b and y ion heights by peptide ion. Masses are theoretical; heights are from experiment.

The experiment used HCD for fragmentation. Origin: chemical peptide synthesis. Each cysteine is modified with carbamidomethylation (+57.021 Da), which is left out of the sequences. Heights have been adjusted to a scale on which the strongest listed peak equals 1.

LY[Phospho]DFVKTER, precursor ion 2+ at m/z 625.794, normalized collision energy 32
<175.12, 0.24> = y1
<304.16, 0.11> = y2
<316.69, 0.01> = y5(2+)
<357.12, 0.45> = b2
<390.22, 0.10> = y6(2+)
<405.21, 0.48> = y3
<447.74, 0.18> = y7(2+)
<472.15, 0.88> = b3
<533.30, 1.00> = y4
<569.25, 0.64> = y8(2+)
<619.22, 0.34> = b4
<632.37, 0.60> = y5
<718.28, 0.08> = b5
<779.44, 0.47> = y6
<846.38, 0.01> = b6
<894.47, 0.80> = y7
<947.43, 0.01> = b7
<1076.47, 0.03> = b8
<1137.50, 0.24> = y8

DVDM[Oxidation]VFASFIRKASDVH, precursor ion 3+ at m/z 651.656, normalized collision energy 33
<156.08, 1.00> = y1
<215.10, 0.28> = b2
<255.15, 0.49> = y2
<330.13, 0.29> = b3
<370.17, 0.02> = y3
<406.72, 0.01> = y7(2+)
<457.20, 0.05> = y4
<463.26, 0.01> = y8(2+)
<477.16, 0.20> = b4
<528.24, 0.02> = y5
<536.80, 0.03> = y9(2+)
<576.23, 0.03> = b5
<580.31, 0.15> = y10(2+)
<615.83, 0.29> = y11(2+)
<656.34, 0.02> = y6
<689.37, 0.77> = y12(2+)
<738.90, 0.38> = y13(2+)
<812.44, 0.11> = y7
<869.93, 0.23> = y15(2+)
<925.52, 0.02> = y8
<1072.59, 0.01> = y9
<1159.62, 0.04> = y10
<1230.66, 0.04> = y11
<1377.73, 0.02> = y12
<1583.79, 0.02> = b14

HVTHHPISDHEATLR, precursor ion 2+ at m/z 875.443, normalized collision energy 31
<175.12, 0.06> = y1
<237.13, 0.08> = b2
<338.18, 0.25> = b3
<460.29, 0.08> = y4
<475.24, 0.19> = b4
<612.30, 0.38> = b5
<638.33, 0.06> = y11(2+)
<706.86, 0.13> = y12(2+)
<726.39, 0.35> = y6
<757.38, 0.08> = y13(2+)
<806.91, 0.03> = y14(2+)
<928.45, 0.05> = y8
<1024.50, 0.07> = b9
<1041.53, 0.04> = y9
<1138.59, 1.00> = y10
<1275.64, 0.32> = y11
<1412.70, 0.08> = y12

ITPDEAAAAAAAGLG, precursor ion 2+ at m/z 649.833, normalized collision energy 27
<189.12, 0.63> = y2
<215.14, 1.00> = b2
<246.14, 0.33> = y3
<317.18, 0.27> = y4
<388.22, 0.27> = y5
<459.26, 0.27> = y6
<530.29, 0.15> = y7
<556.26, 0.16> = b5
<601.33, 0.13> = y8
<627.30, 0.19> = b6
<672.37, 0.06> = y9
<698.34, 0.22> = b7
<769.37, 0.38> = b8
<840.41, 0.39> = b9
<911.45, 0.49> = b10
<982.48, 0.43> = b11
<1053.52, 0.24> = b12
<1110.54, 0.81> = b13

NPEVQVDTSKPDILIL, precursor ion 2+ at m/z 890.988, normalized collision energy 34
<212.10, 0.97> = b2
<245.19, 0.16> = y2
<341.15, 1.00> = b3
<440.21, 0.38> = b4
<549.77, 0.02> = b10(2+)
<568.27, 0.22> = b5
<655.81, 0.07> = b12(2+)
<667.34, 0.14> = b6
<683.43, 0.10> = y6
<712.36, 0.05> = b13(2+)
<782.37, 0.07> = b7
<811.53, 0.06> = y7
<883.42, 0.04> = b8
<898.56, 0.02> = y8
<999.61, 0.04> = y9
<1114.64, 0.10> = y10
<1213.70, 0.07> = y11
<1341.76, 0.07> = y12
<1423.71, 0.04> = b13
<1440.83, 0.06> = y13
<1536.79, 0.04> = b14

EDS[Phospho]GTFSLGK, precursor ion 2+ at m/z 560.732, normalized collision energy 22
<147.11, 0.28> = y1
<204.13, 0.84> = y2
<245.08, 0.77> = b2
<317.22, 0.28> = y3
<438.70, 0.59> = y8(2+)
<496.21, 0.09> = y9(2+)
<876.39, 1.00> = y8
<991.41, 0.18> = y9